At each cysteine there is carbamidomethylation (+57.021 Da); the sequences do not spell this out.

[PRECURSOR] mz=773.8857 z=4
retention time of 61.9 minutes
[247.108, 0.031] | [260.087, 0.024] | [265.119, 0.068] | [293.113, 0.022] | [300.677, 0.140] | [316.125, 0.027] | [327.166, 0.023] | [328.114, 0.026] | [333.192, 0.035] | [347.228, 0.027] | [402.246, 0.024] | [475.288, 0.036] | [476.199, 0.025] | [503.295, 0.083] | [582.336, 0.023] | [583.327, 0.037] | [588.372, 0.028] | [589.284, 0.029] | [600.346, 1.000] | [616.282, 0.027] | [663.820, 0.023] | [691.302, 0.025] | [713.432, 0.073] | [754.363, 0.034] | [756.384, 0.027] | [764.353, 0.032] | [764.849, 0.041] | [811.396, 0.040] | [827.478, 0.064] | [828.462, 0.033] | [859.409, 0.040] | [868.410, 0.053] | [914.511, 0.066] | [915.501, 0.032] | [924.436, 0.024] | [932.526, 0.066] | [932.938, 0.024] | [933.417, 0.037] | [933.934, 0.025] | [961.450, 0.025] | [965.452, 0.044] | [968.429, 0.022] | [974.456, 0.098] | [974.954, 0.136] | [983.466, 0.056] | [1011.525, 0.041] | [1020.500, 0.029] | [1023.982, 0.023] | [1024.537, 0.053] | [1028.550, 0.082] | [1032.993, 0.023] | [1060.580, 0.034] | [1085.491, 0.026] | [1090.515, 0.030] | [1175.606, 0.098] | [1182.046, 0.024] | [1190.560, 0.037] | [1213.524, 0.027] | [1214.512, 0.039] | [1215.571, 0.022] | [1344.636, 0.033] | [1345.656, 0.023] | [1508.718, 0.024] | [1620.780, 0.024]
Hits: {"EYSSELEKHQLYIDETVNSNIPTNLR": "near certain"}
Molecular formula: C134H210N36O48
Theoretical neutral mass: 3091.5098 Da
Error: +1.3 ppm
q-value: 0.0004
Source protein: Fibrinogen beta chain (FGB, P02675)
Termini: one end was not made by the enzyme
Stretches of unproven order: E1-Y2, S3-Q10, N24-R26
Matched peaks:
mz,ion
265.12,a2
293.11,b2
300.68,y5(2+)
316.13,int(NSN)
402.25,y3
503.30,y4
582.34,y5-H2O
583.33,y5-NH3
600.35,y5
616.28,b10(2+)
663.82,b11-H2O(2+)
691.30,b6-H2O
713.43,y6
754.36,b12(2+)
827.48,y7
859.41,b14-H2O(2+)
868.41,b14(2+)
914.51,y8
924.44,b15-NH3(2+)
932.94,b15(2+)
974.46,b16-H2O(2+)
974.95,b16-NH3(2+)
983.47,b16(2+)
1011.53,y9-NH3
1023.98,b17-H2O(2+)
1028.55,y9
1032.99,b17(2+)
1085.49,b9-H2O
1182.05,b20-NH3(2+)
1190.56,b20(2+)
1214.51,b10-NH3
1344.64,b11
1620.78,b13

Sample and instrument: The sample was sourced from Homo sapiens. Sample conditions: material: aortic valve leaflet; extract: 4 M guanidine hydrochloride extract (core matrisome), deglycosylated. Peptides were produced with trypsin as the protease. Spectra were recorded on Q Exactive HF using HCD fragmentation.